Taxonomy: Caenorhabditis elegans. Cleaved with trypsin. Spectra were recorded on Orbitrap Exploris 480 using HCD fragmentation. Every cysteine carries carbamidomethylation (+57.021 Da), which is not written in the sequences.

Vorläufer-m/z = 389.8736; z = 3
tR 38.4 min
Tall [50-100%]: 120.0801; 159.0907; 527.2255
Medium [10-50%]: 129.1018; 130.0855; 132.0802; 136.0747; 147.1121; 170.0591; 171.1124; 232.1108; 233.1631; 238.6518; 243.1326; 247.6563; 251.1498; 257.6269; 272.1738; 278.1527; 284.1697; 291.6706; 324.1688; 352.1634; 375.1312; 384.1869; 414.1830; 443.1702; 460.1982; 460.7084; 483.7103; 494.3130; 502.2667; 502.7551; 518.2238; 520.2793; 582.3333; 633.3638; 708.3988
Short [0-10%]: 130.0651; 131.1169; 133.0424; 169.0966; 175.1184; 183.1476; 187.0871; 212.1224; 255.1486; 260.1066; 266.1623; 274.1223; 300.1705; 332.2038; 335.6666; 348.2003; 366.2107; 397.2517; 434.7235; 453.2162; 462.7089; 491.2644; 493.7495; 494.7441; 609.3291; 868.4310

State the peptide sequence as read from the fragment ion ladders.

The precursor has m/z 389.8736 and charge 3+, which gives a neutral mass of 1166.599 Da.

y ions read from the C-terminal end; the starting point is water plus a proton (19.018):
y1 147.1121: +128.0943 = K
y2 284.1697: +137.0576 = H
y3 397.2517: +113.0820 = L/I
y4 494.3130: +97.0613 = P
y5 609.3291: +115.0161 = D
y6 708.3988: +99.0697 = V
y7 868.4310: +160.0322 = C(+57.02)
Last y -> MH+ (whole peptide): 299.18 = a gap that may be L/I + W (this step gives no order)

Start at 1.007 (a proton) and follow the b series from the N-terminus:
b2 300.1705: +299.1632 = a gap that may be L/I + W (this step gives no order)
b3 460.1982: +160.0277 = C(+57.02)

Combined: (299.1632 Da)CVDPLHK. These steps give only the mass of each gap. Each L may be isoleucine.

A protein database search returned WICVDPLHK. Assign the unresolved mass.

- WI: calculated 299.163, observed 299.1632
Whole peptide: calculated 1166.591 Da, measured 1166.599.

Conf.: highly likely, 90%
What each peak is: 129.1018 = y1-H2O+, 130.0855 = y1-NH3+, 133.0424 = Imm-C(cam), 147.1121 = y1+, 159.0907 = Imm-W, 247.6563 = y4++, 272.1738 = a2+, 284.1697 = y2+, 300.1705 = b2+, 348.2003 = internal-PLH, 375.1312 = internal-CVD, 384.1869 = prec-NH3+++, 397.2517 = y3+, 434.7235 = y7++, 460.1982 = b3+, 491.2644 = y8++, 494.3130 = y4+, 609.3291 = y5+, 708.3988 = y6+, 868.4310 = y7+